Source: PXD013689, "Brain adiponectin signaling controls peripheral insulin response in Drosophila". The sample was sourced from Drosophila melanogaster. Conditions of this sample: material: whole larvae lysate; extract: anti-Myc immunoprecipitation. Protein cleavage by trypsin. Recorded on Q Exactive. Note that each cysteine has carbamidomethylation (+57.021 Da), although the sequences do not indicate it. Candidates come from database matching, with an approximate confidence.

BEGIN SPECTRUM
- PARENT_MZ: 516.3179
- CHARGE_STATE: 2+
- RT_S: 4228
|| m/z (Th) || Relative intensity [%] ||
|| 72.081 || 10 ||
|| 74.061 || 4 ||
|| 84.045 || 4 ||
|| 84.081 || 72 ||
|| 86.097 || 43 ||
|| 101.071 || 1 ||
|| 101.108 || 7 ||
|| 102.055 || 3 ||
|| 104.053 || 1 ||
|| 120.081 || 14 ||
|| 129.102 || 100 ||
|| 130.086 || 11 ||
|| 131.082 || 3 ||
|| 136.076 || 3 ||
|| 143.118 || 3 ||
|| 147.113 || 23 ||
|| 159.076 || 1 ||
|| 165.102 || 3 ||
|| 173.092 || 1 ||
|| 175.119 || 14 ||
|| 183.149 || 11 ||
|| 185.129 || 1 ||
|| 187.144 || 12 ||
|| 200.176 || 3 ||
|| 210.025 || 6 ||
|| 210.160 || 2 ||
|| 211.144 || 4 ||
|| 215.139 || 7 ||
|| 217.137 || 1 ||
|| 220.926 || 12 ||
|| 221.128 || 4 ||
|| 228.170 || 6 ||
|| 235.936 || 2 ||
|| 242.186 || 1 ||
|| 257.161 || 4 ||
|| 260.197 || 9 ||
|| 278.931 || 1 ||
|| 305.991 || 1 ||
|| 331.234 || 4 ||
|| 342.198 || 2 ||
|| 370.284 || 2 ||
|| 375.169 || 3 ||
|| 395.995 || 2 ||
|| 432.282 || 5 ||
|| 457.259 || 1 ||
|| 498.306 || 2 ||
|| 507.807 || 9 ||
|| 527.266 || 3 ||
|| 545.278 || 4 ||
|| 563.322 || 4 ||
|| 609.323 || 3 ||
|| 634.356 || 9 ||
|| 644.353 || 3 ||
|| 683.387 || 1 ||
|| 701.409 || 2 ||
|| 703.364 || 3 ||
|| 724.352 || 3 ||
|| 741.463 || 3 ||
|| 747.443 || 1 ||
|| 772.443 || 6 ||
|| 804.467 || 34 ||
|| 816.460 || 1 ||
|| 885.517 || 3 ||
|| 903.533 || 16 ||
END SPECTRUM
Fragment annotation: 147.113 (y1 +K); 260.197 (y2 +I); 331.234 (y3 +A); 432.282 (y4 +T); 563.322 (y5 +M); 634.356 (y6 +A); 747.443 (y7 +I); 804.467 (y8 +G); 903.533 (y9 +V); 228.170 (b2 +KV); 701.409 (b7); 772.443 (b8 +A); 885.517 (b9 +I); 129.102 (y1-H2O); 130.086 (y1-NH3); 242.186 (y2-H2O); 210.160 (b2-H2O); 211.144 (b2-NH3); 683.387 (b7-H2O); 342.198 (b7-H2O(2+)); 101.108 (a1); 200.176 (a2); 507.807 (parent-NH3(2+)); 375.169 (internal-AMTA); 72.081 (imm V); 74.061 (imm T); 84.081 (imm K-NH3); 86.097 (imm L/I); 104.053 (imm M)
Sequence: KVGIAMTAIK
Certainty: very strong
Lower-ranked matches: -
Molecular formula: C46H86N12O12S; Precursor mass error: +0.3 ppm; Share of listed intensity explained: 73%; Order not shown by the fragments: none